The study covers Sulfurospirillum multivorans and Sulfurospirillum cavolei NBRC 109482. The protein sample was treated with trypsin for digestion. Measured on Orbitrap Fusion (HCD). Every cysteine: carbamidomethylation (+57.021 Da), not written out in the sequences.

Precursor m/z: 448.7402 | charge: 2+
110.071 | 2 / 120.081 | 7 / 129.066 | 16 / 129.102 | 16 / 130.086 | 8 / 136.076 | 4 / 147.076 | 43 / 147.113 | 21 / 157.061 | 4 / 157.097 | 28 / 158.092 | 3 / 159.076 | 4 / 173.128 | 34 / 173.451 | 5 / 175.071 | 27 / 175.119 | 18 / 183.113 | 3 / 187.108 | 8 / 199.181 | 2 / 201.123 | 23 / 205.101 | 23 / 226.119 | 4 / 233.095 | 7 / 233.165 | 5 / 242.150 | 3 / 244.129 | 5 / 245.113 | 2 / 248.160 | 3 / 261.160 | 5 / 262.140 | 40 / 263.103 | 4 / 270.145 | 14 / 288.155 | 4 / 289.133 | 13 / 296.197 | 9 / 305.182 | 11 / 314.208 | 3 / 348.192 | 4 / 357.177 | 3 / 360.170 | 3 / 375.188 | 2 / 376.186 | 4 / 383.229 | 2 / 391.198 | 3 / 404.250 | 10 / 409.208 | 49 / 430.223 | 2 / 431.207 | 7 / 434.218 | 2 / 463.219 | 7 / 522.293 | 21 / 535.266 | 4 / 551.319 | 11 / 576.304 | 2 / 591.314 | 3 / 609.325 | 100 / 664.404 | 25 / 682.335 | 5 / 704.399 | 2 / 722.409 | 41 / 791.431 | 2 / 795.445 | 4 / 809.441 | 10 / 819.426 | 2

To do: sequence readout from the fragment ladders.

Precursor m/z 448.7402 at 2+ works out to 895.466 Da neutral mass.

y series | from C-terminus | start H2O + H+ (19.018):
y1 147.113: +128.095 = K
y2 262.140: +115.027 = D
y3 409.208: +147.068 = F
y4 522.293: +113.085 = L/I
y5 609.325: +87.032 = S
y6 722.409: +113.084 = L/I
y7 809.441: +87.032 = S
From: last y ion; to: whole peptide (MH+); difference: 87.03 = S

b ions: N-terminus first, starting mass one proton (1.007):
b2 175.071: +174.064 = perhaps S + S
b3 288.155: +113.084 = L/I
b4 375.188: +87.033 = S

The peptide assignment is SSISLFDK, for which the calculated mass is 895.465 Da. Telling L from I takes more than these masses.

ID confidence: 0.99
Assignments:
120.081: Imm-F
129.102: y1-H2O+
130.086: y1-NH3+
147.076: a2+
147.113: y1+
157.061: b2-H2O+
173.128: int(SI-CO)
175.071: b2+
183.113: int(SI-H2O)
201.123: int(SI)
233.165: int(LF-CO)
244.129: y2-H2O+
245.113: y2-NH3+
261.160: int(LF)
262.140: y2+
263.103: int(FD)
270.145: b3-H2O+
288.155: b3+
296.197: int(ISL-H2O)
314.208: int(ISL)
348.192: int(SLF)
357.177: b4-H2O+
375.188: b4+
376.186: int(LFD)
391.198: y3-H2O+
409.208: y3+
463.219: int(SLFD)
522.293: y4+
591.314: y5-H2O+
609.325: y5+
704.399: y6-H2O+
722.409: y6+
791.431: y7-H2O+
809.441: y7+
Likely also present: TMLFVGTK, 2+, precursor 448.75. Ions: b2+ 233.095, y2+ 248.160, y3+ 305.182, y4+ 404.250, y5+ 551.319, y6+ 664.404, y7+ 795.445